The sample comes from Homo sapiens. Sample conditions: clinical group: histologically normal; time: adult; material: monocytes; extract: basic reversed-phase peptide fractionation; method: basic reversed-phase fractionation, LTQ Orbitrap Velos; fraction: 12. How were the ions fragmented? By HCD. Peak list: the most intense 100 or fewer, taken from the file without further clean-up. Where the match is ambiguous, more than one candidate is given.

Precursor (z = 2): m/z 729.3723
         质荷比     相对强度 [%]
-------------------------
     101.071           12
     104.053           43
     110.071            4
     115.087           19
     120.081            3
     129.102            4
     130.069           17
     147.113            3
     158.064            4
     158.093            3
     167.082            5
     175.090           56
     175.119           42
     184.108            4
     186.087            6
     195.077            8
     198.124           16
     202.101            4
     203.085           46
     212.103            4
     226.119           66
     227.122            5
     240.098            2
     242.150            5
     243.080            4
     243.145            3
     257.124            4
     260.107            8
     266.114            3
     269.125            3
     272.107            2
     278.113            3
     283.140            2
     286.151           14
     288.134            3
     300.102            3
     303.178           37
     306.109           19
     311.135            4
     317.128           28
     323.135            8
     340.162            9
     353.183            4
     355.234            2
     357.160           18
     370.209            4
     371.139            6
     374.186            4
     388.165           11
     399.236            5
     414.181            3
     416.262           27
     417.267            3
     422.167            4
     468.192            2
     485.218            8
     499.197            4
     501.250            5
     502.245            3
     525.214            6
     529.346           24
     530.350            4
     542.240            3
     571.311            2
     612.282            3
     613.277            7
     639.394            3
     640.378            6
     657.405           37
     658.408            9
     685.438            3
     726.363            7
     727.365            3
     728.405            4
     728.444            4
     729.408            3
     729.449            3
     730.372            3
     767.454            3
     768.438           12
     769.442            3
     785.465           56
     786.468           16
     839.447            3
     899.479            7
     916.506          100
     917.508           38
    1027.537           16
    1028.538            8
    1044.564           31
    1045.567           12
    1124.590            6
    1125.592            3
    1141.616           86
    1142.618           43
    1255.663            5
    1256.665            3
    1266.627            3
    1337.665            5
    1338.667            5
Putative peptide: MANPQMQQLIQR
Certainty: 0.99
Alternatives: -
Theoretical neutral mass: 1456.7279 Da | Precursor mass error: +1.5 ppm | Matched intensity: 84% | Bond coverage: 10 of 11 | Order taken from the database: M1-A2
Labelled peaks: 916.506 = y7; 1141.616 = y9; 226.119 = internal PQ; 175.090 = a2; 785.465 = y6; 203.085 = b2; 104.053 = imm(M); 1142.618 = y9+i; 175.119 = y1; 917.508 = y7+i; 657.405 = y5; 303.178 = y2; 1044.564 = y8; 317.128 = b3; 416.262 = y3; 529.346 = y4; 357.160 = internal PQM; 786.468 = y6+i; 1027.537 = y8-NH3; 198.124 = internal PQ-CO; 286.151 = y2-NH3; 1045.567 = y8+i; 101.071 = imm(Q); 768.438 = y6-NH3; 388.165 = internal QMQ; 340.162 = internal NPQ; 658.408 = y5+i; 485.218 = internal PQMQ; 1028.538 = y8-NH3+i; 260.107 = internal QM; 613.277 = internal PQMQQ; 899.479 = y7-NH3; 726.363 = internal PQMQQL; 1124.590 = y9-NH3; 640.378 = y5-NH3; 186.087 = internal AN; 525.214 = b5-NH3; 399.236 = y3-NH3; 501.250 = internal MQQL; 242.150 = internal QL; 1255.663 = y10; 227.122 = internal PQ+i; 370.209 = internal QQL; 184.108 = internal NP-CO; 212.103 = internal NP; 257.124 = internal QQ; 530.350 = y4+i; 158.093 = y1-NH3; 769.442 = y6-NH3+i; 300.102 = b3-NH3; 1256.665 = y10+i; 542.240 = b5; 414.181 = b4; 417.267 = y3+i; 1125.592 = y9-NH3+i; 727.365 = internal PQMQQL+i; 283.140 = internal ANP; 571.311 = y9(2+); 355.234 = internal QLI